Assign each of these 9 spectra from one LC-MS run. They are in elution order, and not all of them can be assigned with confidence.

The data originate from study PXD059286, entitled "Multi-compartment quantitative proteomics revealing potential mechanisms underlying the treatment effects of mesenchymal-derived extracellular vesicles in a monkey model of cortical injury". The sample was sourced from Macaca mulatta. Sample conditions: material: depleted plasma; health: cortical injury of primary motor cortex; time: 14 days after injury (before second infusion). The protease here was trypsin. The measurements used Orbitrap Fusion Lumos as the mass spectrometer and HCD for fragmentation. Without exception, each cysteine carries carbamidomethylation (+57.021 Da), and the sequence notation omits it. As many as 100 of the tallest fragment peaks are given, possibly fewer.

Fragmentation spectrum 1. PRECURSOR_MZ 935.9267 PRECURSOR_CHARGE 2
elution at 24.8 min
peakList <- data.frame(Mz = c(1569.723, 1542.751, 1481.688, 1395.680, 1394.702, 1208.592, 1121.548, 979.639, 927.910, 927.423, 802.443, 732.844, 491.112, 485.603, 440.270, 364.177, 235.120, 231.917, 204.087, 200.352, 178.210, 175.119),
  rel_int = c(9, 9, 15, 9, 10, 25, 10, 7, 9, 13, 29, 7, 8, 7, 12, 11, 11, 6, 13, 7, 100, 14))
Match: TCQSWSSMTPHQHKR
Chance of being right: 99%
Mods: only the fixed ones | Elemental formula: C77H119N27O24S2 | Precursor error: +1.4 ppm | Intensity explained: 39% | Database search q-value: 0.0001
Identified fragments: y1 = 175.119 | y3 = 440.270 | y12-NH3^2 = 732.844 | y6 = 802.443 | prec-NH3^2 = 927.423 | y9 = 1121.548 | y10 = 1208.592 | y11 = 1394.702 | y12 = 1481.688

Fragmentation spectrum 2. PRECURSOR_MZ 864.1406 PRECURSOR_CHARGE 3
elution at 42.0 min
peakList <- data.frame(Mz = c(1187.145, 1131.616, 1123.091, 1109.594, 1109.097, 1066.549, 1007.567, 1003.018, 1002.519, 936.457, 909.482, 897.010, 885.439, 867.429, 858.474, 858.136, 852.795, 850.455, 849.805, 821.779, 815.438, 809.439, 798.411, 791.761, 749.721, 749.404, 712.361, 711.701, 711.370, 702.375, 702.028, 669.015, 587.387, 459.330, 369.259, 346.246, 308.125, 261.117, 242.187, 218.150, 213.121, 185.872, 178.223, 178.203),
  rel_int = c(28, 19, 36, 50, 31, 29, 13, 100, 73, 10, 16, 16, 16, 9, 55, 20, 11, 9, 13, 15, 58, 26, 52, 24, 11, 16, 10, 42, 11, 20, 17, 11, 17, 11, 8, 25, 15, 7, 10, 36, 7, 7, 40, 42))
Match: VLRENADSLQTSLRPHADQLKAK
Chance of being right: 90%
Mods: none | Elemental formula: C110H188N36O36 | Precursor error: +0.5 ppm | Intensity explained: 52% | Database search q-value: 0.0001
Identified fragments: y2 = 218.150 | int. LK = 242.187 | y3 = 346.246 | b3 = 369.259 | y4 = 459.330 | y5 = 587.387 | b7 = 798.411 | prec-H2O^3 = 858.136 | prec-NH3^3 = 858.474 | b8-H2O = 867.429 | b8 = 885.439 | y16^2 = 897.010 | b16^2 = 909.482 | b18^2 = 1002.519 | b18^2 isotope = 1003.018 | y9 = 1007.567 | b19^2 = 1066.549 | b20^2 = 1123.091 | b21^2 = 1187.145

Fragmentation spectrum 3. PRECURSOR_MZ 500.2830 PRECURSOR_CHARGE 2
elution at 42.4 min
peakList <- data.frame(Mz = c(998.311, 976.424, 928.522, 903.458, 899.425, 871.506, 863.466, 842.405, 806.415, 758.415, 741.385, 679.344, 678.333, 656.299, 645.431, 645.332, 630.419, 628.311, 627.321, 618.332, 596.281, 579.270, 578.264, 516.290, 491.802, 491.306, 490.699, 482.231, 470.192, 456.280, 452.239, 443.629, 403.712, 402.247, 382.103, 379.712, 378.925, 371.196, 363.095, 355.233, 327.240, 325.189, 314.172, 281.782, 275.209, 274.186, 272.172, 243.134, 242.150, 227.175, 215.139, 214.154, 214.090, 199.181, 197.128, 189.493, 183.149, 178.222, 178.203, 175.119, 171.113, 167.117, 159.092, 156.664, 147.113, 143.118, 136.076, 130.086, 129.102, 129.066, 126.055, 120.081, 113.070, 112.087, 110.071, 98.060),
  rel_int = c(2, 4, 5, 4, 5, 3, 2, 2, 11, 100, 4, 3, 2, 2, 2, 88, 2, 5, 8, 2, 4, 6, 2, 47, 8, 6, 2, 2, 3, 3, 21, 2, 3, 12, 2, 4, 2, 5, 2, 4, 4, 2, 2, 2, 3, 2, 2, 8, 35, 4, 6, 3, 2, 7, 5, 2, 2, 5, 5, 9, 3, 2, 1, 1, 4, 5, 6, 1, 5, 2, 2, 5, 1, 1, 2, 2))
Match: IGALQGAVDR
Chance of being right: 40%
Identified fragments: immonium R-NH3 = 112.087 | int. GA = 129.066 | a2 = 143.118 | b2 = 171.113 | y1 = 175.119 | a3 = 214.154 | b3 = 242.150 | a4 = 327.240 | b4 = 355.233 | y7-NH3^2 = 371.196 | y7^2 = 379.712 | y6-H2O = 627.321 | y6-NH3 = 628.311 | y6 = 645.332 | y7-NH3 = 741.385 | y7 = 758.415

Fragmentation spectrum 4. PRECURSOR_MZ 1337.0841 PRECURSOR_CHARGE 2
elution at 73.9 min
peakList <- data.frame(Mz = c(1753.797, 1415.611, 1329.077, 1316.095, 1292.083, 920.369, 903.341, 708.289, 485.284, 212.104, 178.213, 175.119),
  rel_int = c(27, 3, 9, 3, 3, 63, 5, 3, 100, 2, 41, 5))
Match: NYCRNPDPVAAPYCYTMDPNVR
Chance of being right: 60%
Identified fragments: y1 = 175.119 | int. NP = 212.104 | y4 = 485.284 | b5 = 708.289 | b7-NH3 = 903.341 | b7 = 920.369 | y11 = 1415.611 | y15 = 1753.797

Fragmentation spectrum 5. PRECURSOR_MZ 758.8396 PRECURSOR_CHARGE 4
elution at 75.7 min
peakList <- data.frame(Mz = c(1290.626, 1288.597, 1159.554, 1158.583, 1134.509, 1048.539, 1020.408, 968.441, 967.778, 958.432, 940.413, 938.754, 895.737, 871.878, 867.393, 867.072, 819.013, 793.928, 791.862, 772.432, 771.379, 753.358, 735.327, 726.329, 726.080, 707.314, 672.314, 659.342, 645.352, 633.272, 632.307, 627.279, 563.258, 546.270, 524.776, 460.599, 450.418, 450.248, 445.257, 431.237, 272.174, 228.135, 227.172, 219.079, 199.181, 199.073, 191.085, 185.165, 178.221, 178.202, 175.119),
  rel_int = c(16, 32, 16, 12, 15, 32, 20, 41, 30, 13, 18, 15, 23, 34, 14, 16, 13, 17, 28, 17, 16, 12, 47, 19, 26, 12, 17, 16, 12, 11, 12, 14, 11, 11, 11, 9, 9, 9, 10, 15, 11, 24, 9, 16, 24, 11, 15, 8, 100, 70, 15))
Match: MSESGFKLLCHCLGFGSGHFRCDSSR
Chance of being right: 90%
Mods: only the fixed ones | Elemental formula: C127H194N40O39S4 | Precursor error: -0.6 ppm | Intensity explained: 32% | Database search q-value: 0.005
Identified fragments: y1 = 175.119 | a2 = 191.085 | b2 = 219.079 | y16^3 = 627.279 | y11^2 = 633.272 | y25^4 = 726.080 | y13-H2O^2 = 726.329 | y13^2 = 735.327 | y14^2 = 791.862 | y15^2 = 871.878 | y23^3 = 895.737 | y24^3 = 938.754 | y16^2 = 940.413 | y25^3 = 967.778 | y17^2 = 1020.408

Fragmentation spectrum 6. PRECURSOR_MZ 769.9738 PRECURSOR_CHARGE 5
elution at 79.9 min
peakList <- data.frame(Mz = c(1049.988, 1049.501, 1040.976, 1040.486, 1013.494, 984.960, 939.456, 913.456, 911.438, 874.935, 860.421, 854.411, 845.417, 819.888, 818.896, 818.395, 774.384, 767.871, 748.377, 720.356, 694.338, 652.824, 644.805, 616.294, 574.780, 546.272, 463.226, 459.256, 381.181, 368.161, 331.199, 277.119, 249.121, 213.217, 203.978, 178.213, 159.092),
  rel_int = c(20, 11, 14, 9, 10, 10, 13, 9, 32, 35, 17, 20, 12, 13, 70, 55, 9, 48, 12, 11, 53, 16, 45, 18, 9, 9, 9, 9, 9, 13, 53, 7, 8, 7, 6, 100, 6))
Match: EGETKAVDTVHTPEAAANFELTFVGPQHAGSYRCR
Chance of being right: 90%
Mods: only the fixed ones | Elemental formula: C166H253N49O55S | Precursor error: +2.6 ppm | Intensity explained: 62% | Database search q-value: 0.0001
Identified fragments: int. TF = 249.121 | int. FE = 277.119 | y12^3 = 463.226 | b16^3 = 546.272 | b6 = 616.294 | y11^2 = 644.805 | y12^2 = 694.338 | y13^2 = 767.871 | b15-H2O^2 = 774.384 | y14^2 = 818.395 | b16^2 = 818.896 | b17-H2O^2 = 845.417 | b17^2 = 854.411 | y15^2 = 874.935 | b18^2 = 911.438 | y16^2 = 939.456 | b19^2 = 984.960 | b10-NH3 = 1013.494 | b20-H2O^2 = 1040.486 | b20-NH3^2 = 1040.976 | b20^2 = 1049.501

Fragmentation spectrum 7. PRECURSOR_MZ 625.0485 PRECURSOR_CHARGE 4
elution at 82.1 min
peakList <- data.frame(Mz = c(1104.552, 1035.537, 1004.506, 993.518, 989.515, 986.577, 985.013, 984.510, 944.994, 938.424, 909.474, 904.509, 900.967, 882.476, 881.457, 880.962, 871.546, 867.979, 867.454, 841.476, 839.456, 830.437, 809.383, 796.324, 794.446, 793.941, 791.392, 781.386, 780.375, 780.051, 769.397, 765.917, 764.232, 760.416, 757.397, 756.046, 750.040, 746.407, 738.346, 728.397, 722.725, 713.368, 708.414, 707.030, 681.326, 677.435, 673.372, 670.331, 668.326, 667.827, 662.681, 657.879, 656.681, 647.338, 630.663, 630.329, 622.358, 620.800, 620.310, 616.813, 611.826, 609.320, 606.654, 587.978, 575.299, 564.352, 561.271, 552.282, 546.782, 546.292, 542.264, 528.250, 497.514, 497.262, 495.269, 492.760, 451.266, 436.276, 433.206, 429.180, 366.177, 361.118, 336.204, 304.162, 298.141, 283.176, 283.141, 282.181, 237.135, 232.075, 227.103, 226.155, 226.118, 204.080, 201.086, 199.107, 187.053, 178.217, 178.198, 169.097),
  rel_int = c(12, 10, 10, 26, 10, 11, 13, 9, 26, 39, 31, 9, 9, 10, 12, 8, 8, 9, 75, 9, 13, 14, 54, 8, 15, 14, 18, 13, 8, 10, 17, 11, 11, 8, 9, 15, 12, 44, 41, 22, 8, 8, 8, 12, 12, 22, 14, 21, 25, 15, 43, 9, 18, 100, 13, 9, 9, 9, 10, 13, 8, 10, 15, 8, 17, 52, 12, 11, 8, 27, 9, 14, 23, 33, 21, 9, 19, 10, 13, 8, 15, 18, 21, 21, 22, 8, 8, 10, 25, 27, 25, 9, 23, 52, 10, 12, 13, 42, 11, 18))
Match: CAEENCFIQKLDDKVTLEER
Chance of being right: 99%
Mods: only the fixed ones | Elemental formula: C104H169N29O38S2 | Precursor error: +1.0 ppm | Intensity explained: 26% | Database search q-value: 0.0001
Identified fragments: a2 = 204.080 | b2 = 232.075 | y2 = 304.162 | b3 = 361.118 | y3 = 433.206 | y8^2 = 495.269 | y4 = 546.292 | y10^2 = 609.320 | prec-NH3^4 = 620.800 | y5 = 647.338 | y11^2 = 673.372 | y6-H2O = 728.397 | y6 = 746.407 | y18^3 = 756.046 | b6 = 764.232 | y13^2 = 793.941 | y13^2 isotope = 794.446 | y8 = 989.515 | y16^2 = 1004.506 | y9 = 1104.552

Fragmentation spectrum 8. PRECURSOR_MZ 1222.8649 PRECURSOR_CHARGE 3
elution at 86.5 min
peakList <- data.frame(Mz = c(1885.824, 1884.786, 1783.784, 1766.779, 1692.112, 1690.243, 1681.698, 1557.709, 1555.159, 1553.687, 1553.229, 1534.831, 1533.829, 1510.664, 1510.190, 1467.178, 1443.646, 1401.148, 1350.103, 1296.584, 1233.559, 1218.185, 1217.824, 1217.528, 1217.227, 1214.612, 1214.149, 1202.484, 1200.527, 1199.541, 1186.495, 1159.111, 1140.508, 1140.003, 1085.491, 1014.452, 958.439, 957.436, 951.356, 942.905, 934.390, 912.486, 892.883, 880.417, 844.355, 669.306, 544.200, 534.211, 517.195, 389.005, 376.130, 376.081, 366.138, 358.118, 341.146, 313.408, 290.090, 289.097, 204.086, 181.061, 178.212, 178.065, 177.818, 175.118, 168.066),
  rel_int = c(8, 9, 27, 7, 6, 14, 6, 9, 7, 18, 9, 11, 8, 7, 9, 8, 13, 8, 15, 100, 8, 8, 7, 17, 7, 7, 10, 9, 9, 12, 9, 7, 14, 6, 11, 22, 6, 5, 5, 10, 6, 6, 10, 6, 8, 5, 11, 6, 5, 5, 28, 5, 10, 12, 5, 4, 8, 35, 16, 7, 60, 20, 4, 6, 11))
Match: CQSWSSMTPHWHEKTPENFPNAGLTMNYCR
Chance of being right: 99%
Mods: only the fixed ones | Elemental formula: C158H228N46O48S4 | Precursor error: +0.9 ppm | Intensity explained: 48% | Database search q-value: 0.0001
Identified fragments: y1 = 175.118 | b2 = 289.097 | int. PEN = 341.146 | b3-H2O = 358.118 | b3 = 376.130 | b4-H2O = 544.200 | y6 = 844.355 | y16-NH3^2 = 934.390 | y16^2 = 942.905 | y7 = 957.436 | y7 isotope = 958.439 | y8 = 1014.452 | y9 = 1085.491 | y19^2 = 1140.003 | y19^2 isotope = 1140.508 | y10 = 1199.541 | b10 = 1202.484 | y11 = 1296.584 | y22^2 = 1350.103 | y12 = 1443.646 | y13 = 1557.709 | y15-NH3 = 1766.779 | y15 = 1783.784

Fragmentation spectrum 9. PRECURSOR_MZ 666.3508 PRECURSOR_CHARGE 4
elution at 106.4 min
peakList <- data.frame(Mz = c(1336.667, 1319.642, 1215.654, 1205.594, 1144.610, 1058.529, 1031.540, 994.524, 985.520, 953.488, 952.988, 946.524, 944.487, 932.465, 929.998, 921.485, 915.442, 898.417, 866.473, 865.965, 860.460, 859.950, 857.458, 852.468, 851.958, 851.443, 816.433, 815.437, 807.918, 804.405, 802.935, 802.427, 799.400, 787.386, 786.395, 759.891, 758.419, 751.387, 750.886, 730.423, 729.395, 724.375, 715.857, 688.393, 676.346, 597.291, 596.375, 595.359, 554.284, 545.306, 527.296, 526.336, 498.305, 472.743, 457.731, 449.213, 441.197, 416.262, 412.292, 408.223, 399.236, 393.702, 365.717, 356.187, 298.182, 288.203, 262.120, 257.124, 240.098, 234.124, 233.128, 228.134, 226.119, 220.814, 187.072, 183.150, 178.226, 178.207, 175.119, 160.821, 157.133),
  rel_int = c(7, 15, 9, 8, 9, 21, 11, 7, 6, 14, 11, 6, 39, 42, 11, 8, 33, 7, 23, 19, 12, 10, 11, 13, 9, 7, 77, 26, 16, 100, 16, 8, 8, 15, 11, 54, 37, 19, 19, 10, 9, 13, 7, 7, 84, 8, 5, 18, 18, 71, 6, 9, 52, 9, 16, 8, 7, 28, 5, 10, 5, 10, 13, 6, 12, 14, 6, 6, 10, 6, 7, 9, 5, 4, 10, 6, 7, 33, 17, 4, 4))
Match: LRVEPYGENFNKALVQQMEQLR
Chance of being right: 99%
Mods: none | Elemental formula: C117H188N34O35S | Precursor error: +1.6 ppm | Intensity explained: 82% | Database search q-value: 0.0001
Identified fragments: y1 = 175.119 | int. GE = 187.072 | int. VQ = 228.134 | int. NF-CO = 234.124 | int. QQ = 257.124 | int. NF = 262.120 | y2 = 288.203 | b5^2 = 298.182 | y6-H2O^2 = 393.702 | y3-NH3 = 399.236 | b7^2 = 408.223 | int. KALV = 412.292 | y3 = 416.262 | y7-H2O^2 = 457.731 | b8^2 = 472.743 | b4 = 498.305 | y4-H2O = 527.296 | y4 = 545.306 | b5 = 595.359 | y5 = 676.346 | b12-NH3^2 = 715.857 | b12^2 = 724.375 | y12^2 = 729.395 | a6 = 730.423 | b13-H2O^2 = 750.886 | b13-H2O^2 isotope = 751.387 | b6 = 758.419 | b13^2 = 759.891 | y6-H2O = 786.395 | y6-NH3 = 787.386 | y13^2 = 802.935 | y6 = 804.405 | b14-NH3^2 = 807.918 | b7 = 815.437 | b14^2 = 816.433 | y14-NH3^2 = 851.443 | b15-NH3^2 = 857.458 | y14^2 = 859.950 | b15^2 = 865.965 | b15^2 isotope = 866.473 | y7-NH3 = 915.442 | b16-NH3^2 = 921.485 | b16^2 = 929.998 | y7 = 932.465 | b8 = 944.487 | y16^2 = 952.988 | y16^2 isotope = 953.488 | b17-NH3^2 = 985.520 | y8 = 1031.540 | b9 = 1058.529 | y9 = 1144.610 | b10 = 1205.594 | y10 = 1215.654 | b11 = 1319.642